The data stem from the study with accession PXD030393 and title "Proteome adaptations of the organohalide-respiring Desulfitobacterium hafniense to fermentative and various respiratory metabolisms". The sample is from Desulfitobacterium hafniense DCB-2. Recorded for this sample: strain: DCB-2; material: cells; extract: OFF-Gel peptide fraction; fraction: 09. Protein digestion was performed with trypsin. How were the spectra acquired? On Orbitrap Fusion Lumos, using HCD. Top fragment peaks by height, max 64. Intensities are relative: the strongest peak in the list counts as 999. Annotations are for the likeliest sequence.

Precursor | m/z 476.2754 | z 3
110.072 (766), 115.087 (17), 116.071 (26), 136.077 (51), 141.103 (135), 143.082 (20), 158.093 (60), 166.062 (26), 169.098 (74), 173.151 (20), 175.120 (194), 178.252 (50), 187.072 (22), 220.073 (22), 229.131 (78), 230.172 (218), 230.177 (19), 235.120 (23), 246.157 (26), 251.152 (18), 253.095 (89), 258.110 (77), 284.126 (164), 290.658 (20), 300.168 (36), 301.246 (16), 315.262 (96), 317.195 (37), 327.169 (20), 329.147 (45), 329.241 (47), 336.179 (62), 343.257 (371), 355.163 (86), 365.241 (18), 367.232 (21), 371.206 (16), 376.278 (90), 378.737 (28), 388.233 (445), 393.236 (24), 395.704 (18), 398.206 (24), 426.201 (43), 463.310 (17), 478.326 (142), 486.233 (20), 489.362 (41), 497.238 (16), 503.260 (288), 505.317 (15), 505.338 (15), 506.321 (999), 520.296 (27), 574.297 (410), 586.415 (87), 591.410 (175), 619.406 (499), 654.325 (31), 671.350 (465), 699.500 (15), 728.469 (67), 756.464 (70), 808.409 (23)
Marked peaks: 110.07 is H immonium | 115.09 is internal AA-CO | 136.08 is Y immonium | 141.10 is internal PA-CO | 143.08 is internal AA | 158.09 is y1-NH3 | 169.10 is internal PA | 175.12 is y1 | 187.07 is internal AD | 229.13 is y2-NH3 | 230.17 is intact tag | 235.12 is internal HP | 246.16 is y2 | 251.15 is internal IH | 258.11 is internal ADA | 284.13 is internal PAD | 300.17 is y3-NH3 | 315.26 is a1 | 317.20 is y3 | 329.15 is internal ADAA | 336.18 is y7++ | 343.26 is b1 | 355.16 is internal PADA | 371.21 is y4-NH3 | 378.74 is b4++ | 388.23 is y4 | 395.70 is y8-H2O++ | 426.20 is internal PADAA | 478.33 is a2 | 486.23 is y5-NH3 | 497.24 is internal PADAAA | 503.26 is y5 | 506.32 is b2 | 520.30 is b7++ | 574.30 is y6 | 591.41 is a3 | 619.41 is b3 | 654.33 is y7-NH3 | 671.35 is y7 | 728.47 is a4 | 756.46 is b4 | 808.41 is y8
Top candidate: [TMT6plex]-LYIHPADAAAR
Probability: 99%
Next best: none
Elemental formula: C62[13C]4H104N17[15N]O17 | Share of listed intensity explained: 90% | Bond coverage: 10 of 10 | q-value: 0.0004 | From protein: Trimethylamine-N-oxide reductase (Cytochrome c) (Dhaf_1279, B8G217) | Location: 753-763 | Taxon: Desulfitobacterium hafniense